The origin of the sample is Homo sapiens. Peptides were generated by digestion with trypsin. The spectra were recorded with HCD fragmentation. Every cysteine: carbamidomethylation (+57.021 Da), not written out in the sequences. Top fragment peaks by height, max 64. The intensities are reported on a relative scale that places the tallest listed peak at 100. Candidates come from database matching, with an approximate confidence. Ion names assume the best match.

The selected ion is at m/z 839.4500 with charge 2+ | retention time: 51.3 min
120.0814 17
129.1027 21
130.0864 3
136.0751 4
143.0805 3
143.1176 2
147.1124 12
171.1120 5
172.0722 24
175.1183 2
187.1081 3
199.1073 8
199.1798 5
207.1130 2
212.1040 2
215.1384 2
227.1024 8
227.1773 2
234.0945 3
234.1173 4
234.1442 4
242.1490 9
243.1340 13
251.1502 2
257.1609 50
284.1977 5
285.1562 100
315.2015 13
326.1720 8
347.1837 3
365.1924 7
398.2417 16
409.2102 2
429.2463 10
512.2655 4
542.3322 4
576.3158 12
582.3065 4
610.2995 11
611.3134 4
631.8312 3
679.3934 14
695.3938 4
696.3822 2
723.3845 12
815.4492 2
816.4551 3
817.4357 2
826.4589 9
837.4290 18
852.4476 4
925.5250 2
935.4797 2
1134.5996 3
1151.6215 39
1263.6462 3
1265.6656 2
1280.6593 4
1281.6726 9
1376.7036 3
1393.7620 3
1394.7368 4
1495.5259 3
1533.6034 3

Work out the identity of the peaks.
[(147.1124, "y1"), (315.2015, "y3"), (429.2463, "y4"), (542.3322, "y5"), (679.3934, "y6"), (826.4589, "y7"), (925.5250, "y8"), (1151.6215, "y10"), (576.3158, "y10++"), (1280.6593, "y11"), (1393.7620, "y12"), (172.0722, "b2"), (285.1562, "b3"), (398.2417, "b4"), (852.4476, "b8"), (129.1027, "y1-H2O"), (130.0864, "y1-NH3"), (1134.5996, "y10-NH3"), (1263.6462, "y11-NH3"), (631.8312, "y11-H2O++"), (1376.7036, "y12-NH3"), (257.1609, "a3"), (143.1176, "int(GL-CO)"), (171.1120, "int(GL)"), (199.1073, "int(EP-CO)"), (199.1798, "int(LL-CO)"), (212.1040, "int(NP)"), (215.1384, "int(LE-CO)"), (227.1024, "int(EP)"), (227.1773, "int(LL)"), (243.1340, "int(LE)"), (251.1502, "int(HL)"), (284.1977, "int(GLL)"), (326.1720, "int(PEV)"), (365.1924, "int(HLN)"), (512.2655, "int(FHLN)"), (610.2995, "int(PEVFH)"), (723.3845, "int(PEVFHL)"), (120.0814, "imm. F")]

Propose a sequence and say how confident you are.
1) (carb)-AGLLEPEVFHLNPAK: 0.99

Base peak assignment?
Identity of m/z 285.1562: b3 - the first 3 residues (AGL), charge 1+.

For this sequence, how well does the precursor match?
Compared with the calculated m/z (839.4516), the error amounts to -1.9 ppm.

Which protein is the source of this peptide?
Carnitine O-palmitoyltransferase 2, mitochondrial (CPT2, P23786), residues 168 to 182.

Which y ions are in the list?
y1, y3, y4, y5, y6, y7, y8, y10, y11 and y12.